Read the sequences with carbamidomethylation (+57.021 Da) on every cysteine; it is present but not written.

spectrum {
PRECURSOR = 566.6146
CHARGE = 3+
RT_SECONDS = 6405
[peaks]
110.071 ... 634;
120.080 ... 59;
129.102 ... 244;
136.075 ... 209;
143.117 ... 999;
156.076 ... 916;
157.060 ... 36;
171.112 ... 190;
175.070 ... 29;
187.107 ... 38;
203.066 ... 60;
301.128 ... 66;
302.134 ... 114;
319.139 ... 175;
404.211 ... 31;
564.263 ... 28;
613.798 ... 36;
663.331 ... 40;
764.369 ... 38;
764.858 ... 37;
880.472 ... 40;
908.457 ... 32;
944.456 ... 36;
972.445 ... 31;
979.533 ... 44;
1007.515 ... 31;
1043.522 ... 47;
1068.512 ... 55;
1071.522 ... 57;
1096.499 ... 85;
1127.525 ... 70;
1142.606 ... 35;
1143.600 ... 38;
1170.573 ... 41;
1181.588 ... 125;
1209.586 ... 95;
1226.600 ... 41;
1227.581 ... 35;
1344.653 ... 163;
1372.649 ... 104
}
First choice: GISDVVFDRGGYLYH, probability 0.90
Modified residues: none; Formula: C78H112N20O23; Monoisotopic mass: 1696.8209 Da; Error: +0.6 ppm; Bond coverage: 6 of 14; Protein's organism: Bacillus subtilis; Measured neutral mass: 1696.822 Da; Peptide ends: one end was not made by the enzyme; Order taken from the database: G1-I2, S3-D4, F7-L13
Assigned peaks: a2 at 143.117, y1 at 156.076, imm(H) at 110.071, imm(Y) at 136.075, b2 at 171.112, y2 at 319.139, SDV internal at 302.134, y9 at 1127.525, y2-18 at 301.128, SD internal at 203.066, imm(F) at 120.080, y10 at 1226.600, y11^2 at 663.331, y13^2 at 764.369, y10^2 at 613.798, SD-28 internal at 175.070, y9^2 at 564.263

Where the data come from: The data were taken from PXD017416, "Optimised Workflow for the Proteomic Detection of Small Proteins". Sampled organism(s): Bacillus subtilis subsp. subtilis str. 168. Experimental condition: strain: 168 trp+; material: cells (intracellular proteins); extract: Lys-C digest; method: Q Exactive, HCD. Fragmentation used: HCD.